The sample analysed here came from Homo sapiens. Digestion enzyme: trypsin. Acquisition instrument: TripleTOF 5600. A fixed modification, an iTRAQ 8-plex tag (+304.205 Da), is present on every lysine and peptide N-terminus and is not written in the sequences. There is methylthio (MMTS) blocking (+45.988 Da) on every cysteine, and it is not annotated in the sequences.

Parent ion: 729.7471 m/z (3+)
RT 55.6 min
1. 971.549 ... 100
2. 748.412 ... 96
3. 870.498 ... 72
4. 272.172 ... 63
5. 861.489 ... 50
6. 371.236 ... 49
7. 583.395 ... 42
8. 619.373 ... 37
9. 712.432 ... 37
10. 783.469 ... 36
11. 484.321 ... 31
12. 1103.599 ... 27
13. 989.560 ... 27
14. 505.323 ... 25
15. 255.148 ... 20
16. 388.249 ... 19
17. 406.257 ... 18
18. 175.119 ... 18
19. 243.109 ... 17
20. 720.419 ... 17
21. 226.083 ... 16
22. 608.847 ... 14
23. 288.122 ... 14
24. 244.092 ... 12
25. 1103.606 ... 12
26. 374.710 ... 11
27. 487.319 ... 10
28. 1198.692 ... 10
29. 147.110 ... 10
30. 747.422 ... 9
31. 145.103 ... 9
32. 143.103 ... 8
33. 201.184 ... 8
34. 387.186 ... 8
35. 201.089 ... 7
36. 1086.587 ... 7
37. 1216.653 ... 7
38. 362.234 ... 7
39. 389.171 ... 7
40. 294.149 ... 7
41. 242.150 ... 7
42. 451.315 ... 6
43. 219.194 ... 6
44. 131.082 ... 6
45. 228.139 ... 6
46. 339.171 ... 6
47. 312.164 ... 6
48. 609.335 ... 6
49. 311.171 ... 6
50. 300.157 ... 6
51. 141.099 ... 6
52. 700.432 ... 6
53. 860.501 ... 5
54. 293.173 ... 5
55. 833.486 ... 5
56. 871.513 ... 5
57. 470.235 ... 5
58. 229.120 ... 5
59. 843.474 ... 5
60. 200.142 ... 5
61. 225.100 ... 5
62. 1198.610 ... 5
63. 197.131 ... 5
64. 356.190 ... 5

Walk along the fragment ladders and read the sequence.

A neutral mass of 2186.219 Da follows from the precursor at m/z 729.7471 with charge 3+.

The y series is read from the C-terminus and starts from water plus a proton (19.018):
y1 175.119: +156.101 = R
y2 272.172: +97.053 = P
y3 371.236: +99.064 = V
y4 484.321: +113.085 = L/I
y5 583.395: +99.074 = V
y6 712.432: +129.037 = E
y7 783.469: +71.037 = A
y8 870.498: +87.029 = S
y9 971.549: +101.051 = T
y11 1198.692: +227.143 = a gap (could be A + R, or L/I + N, or Q + V, in either order)
Delta mass, final y ion to intact peptide (MH+): 988.53 = a stretch that the mass alone does not identify

b series, reading in from the N-terminus, initial value a proton (1.007):
b1 406.257: +405.250 = T with the terminal +304.21
b2 505.323: +99.066 = V
b3 619.373: +114.050 = N
b4 748.412: +129.039 = E
b5 861.489: +113.077 = L/I
b6 989.560: +128.071 = Q
b7 1103.599: +114.039 = N

Joining the ladders at b 1103.599 and y 971.549: 113.09 = L/I

The sequence assigned to this spectrum is TVNELQNLTSAEVIVPR, and its computed mass is 2186.221 Da. The ladders do not distinguish L from I.

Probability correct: 99%
Ion assignments: 175.119 is y1; 201.089 is internal-AE; 226.083 is internal-NE-18; 229.120 is internal-EV; 242.150 is internal-LQ; 243.109 is internal-QN; 244.092 is internal-NE; 255.148 is y2-17; 272.172 is y2; 300.157 is internal-AEV; 356.190 is internal-LQN; 371.236 is y3; 387.186 is internal-SAEV; 406.257 is b1; 484.321 is y4; 487.319 is b2-18; 505.323 is b2; 583.395 is y5; 619.373 is b3; 712.432 is y6; 720.419 is y13(2+); 748.412 is b4; 783.469 is y7; 843.474 is b5-18; 861.489 is b5; 870.498 is y8; 971.549 is y9; 989.560 is b6; 1086.587 is b7-17; 1103.599 is b7; 1198.692 is y11